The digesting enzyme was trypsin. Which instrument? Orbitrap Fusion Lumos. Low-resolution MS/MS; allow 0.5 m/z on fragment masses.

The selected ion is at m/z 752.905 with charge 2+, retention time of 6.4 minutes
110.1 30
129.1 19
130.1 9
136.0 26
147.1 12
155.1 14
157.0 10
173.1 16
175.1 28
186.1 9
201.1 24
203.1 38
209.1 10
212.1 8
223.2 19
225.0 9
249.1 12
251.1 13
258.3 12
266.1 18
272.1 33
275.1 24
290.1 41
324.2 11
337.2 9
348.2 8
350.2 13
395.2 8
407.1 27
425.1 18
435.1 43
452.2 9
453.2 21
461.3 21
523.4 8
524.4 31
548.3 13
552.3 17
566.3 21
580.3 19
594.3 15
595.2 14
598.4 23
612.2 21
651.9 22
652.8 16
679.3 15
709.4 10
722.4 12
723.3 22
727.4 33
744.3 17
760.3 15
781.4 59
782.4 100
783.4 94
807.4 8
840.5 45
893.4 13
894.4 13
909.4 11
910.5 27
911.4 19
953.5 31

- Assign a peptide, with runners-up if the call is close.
  #1 SDSYVLLEHSVKK: confident

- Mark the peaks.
  147.1 [y1]; 275.1 [y2]; 461.3 [y4]; 598.4 [y5]; 727.4 [y6]; 840.5 [y7]; 953.5 [y8]; 651.9 [y11++]; 203.1 [b2]; 290.1 [b3]; 453.2 [b4]; 552.3 [b5]; 129.1 [y1-H2O]; 580.3 [y5-H2O]; 272.1 [b3-H2O]; 435.1 [b4-H2O]; 760.3 [b7-H2O]; 175.1 [a2]; 425.1 [a4]; 709.4 [y6-H2O or y12++]; 110.1 [imm(H)]; 136.0 [imm(Y)]

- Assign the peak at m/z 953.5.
  You are looking at y8 at m/z 953.5, which corresponds to the last 8 residues (LLEHSVKK), charge 1+.